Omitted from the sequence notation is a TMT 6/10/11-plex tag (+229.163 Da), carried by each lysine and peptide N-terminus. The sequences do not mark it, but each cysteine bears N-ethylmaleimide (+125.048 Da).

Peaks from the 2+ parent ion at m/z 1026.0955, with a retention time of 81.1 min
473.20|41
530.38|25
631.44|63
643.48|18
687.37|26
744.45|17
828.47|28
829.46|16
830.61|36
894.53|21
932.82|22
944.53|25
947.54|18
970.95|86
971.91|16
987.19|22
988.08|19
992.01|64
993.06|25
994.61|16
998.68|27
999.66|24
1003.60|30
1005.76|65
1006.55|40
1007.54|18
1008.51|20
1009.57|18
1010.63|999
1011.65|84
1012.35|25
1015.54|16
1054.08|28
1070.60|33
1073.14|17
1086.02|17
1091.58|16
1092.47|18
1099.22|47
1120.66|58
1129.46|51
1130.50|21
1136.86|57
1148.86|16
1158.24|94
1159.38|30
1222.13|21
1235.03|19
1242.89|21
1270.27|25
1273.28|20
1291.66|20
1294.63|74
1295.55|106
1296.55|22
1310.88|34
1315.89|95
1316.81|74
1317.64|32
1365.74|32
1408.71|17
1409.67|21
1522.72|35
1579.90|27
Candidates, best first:
* NEVDMQVLHLLGPK - good
Chemical formula: C86[13C]8H157N21[15N]2O25S
Monoisotopic mass: 2050.1651 Da
Precursor mass error: +5.5 ppm
Share of listed intensity explained: 6%
Cleavages seen: 4 of 13
Protein: Glutamine--tRNA ligase (Qars1, Q8BML9)
Measured neutral mass: 2050.176 Da
Peak identities:
  530.38 y3+
  687.37 b4+
  1295.55 b9+
  1296.55 b9+ isotope
  1408.71 b10+

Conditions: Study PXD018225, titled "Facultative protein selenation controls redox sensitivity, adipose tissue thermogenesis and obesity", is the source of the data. The sample was sourced from Mus musculus. Cleavage enzyme: trypsin. Tandem mass spectra were obtained on LTQ Orbitrap Velos by means of CID fragmentation. The fragment scans are low resolution (about ±0.5 m/z).